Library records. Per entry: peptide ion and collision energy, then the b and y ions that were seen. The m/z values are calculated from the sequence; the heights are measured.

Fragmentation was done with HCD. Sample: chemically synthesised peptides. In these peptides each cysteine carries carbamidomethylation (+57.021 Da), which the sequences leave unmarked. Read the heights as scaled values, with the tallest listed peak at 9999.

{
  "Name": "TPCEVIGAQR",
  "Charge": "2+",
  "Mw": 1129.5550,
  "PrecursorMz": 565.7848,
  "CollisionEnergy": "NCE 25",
  "productMz": [175.12, 199.11, 303.18, 359.14, 374.21, 431.24, 466.73, 488.18, 515.26, 544.32, 587.25, 643.39, 700.33, 757.35, 772.43, 828.39, 932.46, 956.45, 1029.51],
  "abundance": [400, 1500, 400, 400, 500, 4799, 4399, 1500, 9999, 4599, 2300, 2900, 1300, 200, 2500, 100, 3601, 200, 200],
  "ion": ["y1", "b2", "y2", "b3", "y3", "y4", "y8^2", "b4", "y9^2", "y5", "b5", "y6", "b6", "b7", "y7", "b8", "y8", "b9", "y9"]
}

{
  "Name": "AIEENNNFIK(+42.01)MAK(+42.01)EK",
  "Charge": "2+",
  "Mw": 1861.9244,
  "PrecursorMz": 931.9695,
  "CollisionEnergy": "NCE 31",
  "productMz": [147.11, 185.13, 276.16, 314.17, 443.21, 446.26, 517.30, 648.34, 818.44, 931.53, 1078.60, 1192.64, 1306.68, 1420.73, 1549.77, 1678.81],
  "abundance": [900, 3300, 1700, 1500, 300, 3899, 5898, 6401, 9999, 6699, 3501, 2600, 1600, 1800, 400, 300],
  "ion": ["y1", "b2", "y2", "b3", "b4", "y3", "y4", "y5", "y6", "y7", "y8", "y9", "y10", "y11", "y12", "y13"]
}

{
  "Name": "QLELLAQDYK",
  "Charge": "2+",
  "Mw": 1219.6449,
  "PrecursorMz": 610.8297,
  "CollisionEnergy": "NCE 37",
  "productMz": [147.11, 242.15, 310.18, 371.19, 425.20, 484.28, 553.26, 624.30, 668.40, 737.38, 850.47, 979.51, 1092.59],
  "abundance": [3601, 1899, 9999, 1700, 4099, 200, 2199, 7797, 100, 4399, 1899, 1800, 200],
  "ion": ["y1", "b2", "y2", "b3", "y3", "b4", "y4", "y5", "b6", "y6", "y7", "y8", "y9"]
}

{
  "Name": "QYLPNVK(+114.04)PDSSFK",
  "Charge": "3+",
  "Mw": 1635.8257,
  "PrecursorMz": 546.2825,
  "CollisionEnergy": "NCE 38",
  "productMz": [147.11, 292.13, 294.18, 340.67, 381.21, 405.21, 461.74, 468.25, 502.27, 583.27, 616.31, 616.82, 680.33, 715.38, 922.46, 1021.53, 1135.57],
  "abundance": [1200, 900, 1100, 600, 800, 1300, 300, 2900, 200, 1500, 200, 700, 9999, 500, 1000, 300, 200],
  "ion": ["y1", "b2", "y2", "y6^2", "y3", "b3", "y7^2", "y4", "b4", "y5", "b5", "y10^2", "y6", "b6", "y7", "y8", "y9"]
}

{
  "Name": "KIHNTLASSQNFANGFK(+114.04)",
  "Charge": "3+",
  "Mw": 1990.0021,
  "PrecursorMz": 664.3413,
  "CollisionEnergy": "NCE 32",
  "productMz": [261.16, 297.67, 354.21, 379.25, 389.73, 408.22, 433.25, 465.25, 476.76, 540.79, 579.29, 594.34, 597.81, 650.33, 671.35, 707.42, 778.46, 797.39, 865.49, 911.44, 952.52, 1080.58, 1194.62],
  "abundance": [9999, 800, 1700, 1100, 1700, 3100, 1300, 4099, 1100, 500, 1700, 1800, 1300, 1999, 900, 1999, 3701, 1200, 1800, 1100, 1100, 800, 700],
  "ion": ["y1", "b5^2", "b6^2", "b3", "b7^2", "y2", "b8^2", "y3", "b9^2", "b10^2", "y4", "b5", "b11^2", "y5", "b12^2", "b6", "b7", "y6", "b8", "y7", "b9", "b10", "b11"]
}